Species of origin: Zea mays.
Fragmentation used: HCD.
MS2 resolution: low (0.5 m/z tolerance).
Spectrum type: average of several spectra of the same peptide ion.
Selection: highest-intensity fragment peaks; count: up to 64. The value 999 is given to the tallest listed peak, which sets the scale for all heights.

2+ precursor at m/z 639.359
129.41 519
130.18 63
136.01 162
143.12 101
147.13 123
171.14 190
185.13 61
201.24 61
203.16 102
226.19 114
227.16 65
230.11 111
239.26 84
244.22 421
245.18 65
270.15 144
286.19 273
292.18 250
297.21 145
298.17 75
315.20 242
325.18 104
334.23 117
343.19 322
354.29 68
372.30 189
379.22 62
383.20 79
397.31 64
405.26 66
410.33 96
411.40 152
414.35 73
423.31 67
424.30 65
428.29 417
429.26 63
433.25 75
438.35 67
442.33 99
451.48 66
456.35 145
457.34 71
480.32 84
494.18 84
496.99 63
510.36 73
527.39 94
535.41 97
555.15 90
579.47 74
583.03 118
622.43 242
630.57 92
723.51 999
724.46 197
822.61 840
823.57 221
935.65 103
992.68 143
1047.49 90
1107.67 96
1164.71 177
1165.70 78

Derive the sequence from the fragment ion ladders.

The neutral mass calculated from the precursor m/z 639.359 and charge 2+ is 1276.703 Da.

y series from the C-terminal end, starting value H2O + H+ (19.018):
y1 147.13: +128.11 = K/Q
y2 244.22: +97.09 = P
y3 372.30: +128.08 = K/Q
y4 535.41: +163.11 = Y
y5 622.43: +87.02 = S
y6 723.51: +101.08 = T
y7 822.61: +99.10 = V
y8 935.65: +113.04 = L/I
y9 992.68: +57.03 = G
y10 1107.67: +114.99 = D
y11 1164.71: +57.04 = G
Taking the last y ion from MH+ leaves 113.00 = L/I

Reading from the N-terminal end, the b series starts at a proton (1.007):
b2 171.14: +170.13 = a gap, perhaps A + V, or G + L/I
b3 286.19: +115.05 = D
b4 343.19: +57.00 = G
b5 456.35: +113.16 = L/I

The assignment is LGDGLVTSYKPK, and calculation gives its mass as 1276.703 Da. Caveat: nothing in these steps tells L from I or K from Q.

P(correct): 99%
Peak assignments: 147.13 [y1] | 244.22 [y2] | 372.30 [y3] | 535.41 [y4] | 622.43 [y5] | 723.51 [y6] | 822.61 [y7] | 935.65 [y8] | 992.68 [y9] | 496.99 [y9^2] | 1107.67 [y10] | 1164.71 [y11] | 583.03 [y11^2] | 171.14 [b2] | 286.19 [b3] | 343.19 [b4] | 456.35 [b5] | 226.19 [y2-H2O] | 354.29 [y3-H2O] | 325.18 [b4-H2O] | 438.35 [b5-H2O] | 143.12 [a2] | 315.20 [a4] | 428.29 [a5] | 527.39 [a6] | 630.57 [prec-H2O^2] | 136.01 [immonium Y] | 724.46 [y6 isotope] | 823.57 [y7 isotope] | 1165.70 [y11 isotope]